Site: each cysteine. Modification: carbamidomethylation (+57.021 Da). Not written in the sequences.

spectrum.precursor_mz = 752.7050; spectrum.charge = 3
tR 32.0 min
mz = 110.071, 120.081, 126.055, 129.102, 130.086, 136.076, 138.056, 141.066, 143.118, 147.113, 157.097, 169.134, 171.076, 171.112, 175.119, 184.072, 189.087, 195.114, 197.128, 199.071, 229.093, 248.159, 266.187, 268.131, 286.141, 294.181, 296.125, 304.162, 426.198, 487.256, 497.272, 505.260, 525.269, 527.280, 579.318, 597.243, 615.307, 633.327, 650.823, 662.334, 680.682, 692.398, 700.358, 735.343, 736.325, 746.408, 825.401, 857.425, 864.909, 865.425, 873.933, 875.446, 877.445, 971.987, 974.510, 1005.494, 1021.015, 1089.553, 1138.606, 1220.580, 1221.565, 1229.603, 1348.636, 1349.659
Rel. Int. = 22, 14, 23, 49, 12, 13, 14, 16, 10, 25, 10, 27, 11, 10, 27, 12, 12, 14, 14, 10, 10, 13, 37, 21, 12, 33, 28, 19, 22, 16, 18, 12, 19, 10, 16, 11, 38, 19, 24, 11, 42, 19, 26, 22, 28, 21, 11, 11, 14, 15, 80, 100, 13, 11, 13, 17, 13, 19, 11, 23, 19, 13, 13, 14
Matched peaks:
* 147.11 = y1 +K
* 248.16 = y2 +T
* 505.26 = y4 +EQ
* 1005.49 = y8
* 1220.58 = y10 +SQ
* 1348.64 = y11 +Q
* 825.40 = y14²⁺ +STL
* 873.93 = y15²⁺ +P
* 971.99 = y17²⁺ +PV
* 680.68 = y18³⁺ +P
* 129.10 = y1-H2O
* 130.09 = y1-NH3
* 487.26 = y4-H2O
* 864.91 = y15-H2O²⁺
* 865.43 = y15-NH3²⁺
* 199.07 = b2-H2O
* 296.13 = b3-H2O
* 189.09 = a2
* 286.14 = a3
* 294.18 = internal-PPV
* 527.28 = internal-PSTLQ
* 579.32 = internal-PPVPST
Best hit: ESPPVPSTLQSQEENKEQTK, probability 0.90
Calculated monoisotopic mass: 2255.0917 Da | Precursor mass error: +0.6 ppm | Bonds covered: 10 of 19 | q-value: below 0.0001 | Organism: Oryctolagus cuniculus | Neutral mass: 2255.093 Da | Order not fixed by the main ion series: E1-S2, P4-V5, S7-L9, S11-Q12, E13-K16, E17-Q18

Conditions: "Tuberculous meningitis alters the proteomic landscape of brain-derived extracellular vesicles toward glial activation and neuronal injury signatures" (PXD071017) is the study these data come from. The specimen is from Oryctolagus cuniculus. Sample conditions: material: brain-derived extracellular vesicles. Proteins were subjected to digestion with trypsin. The instrument in this experiment was Orbitrap Exploris 240.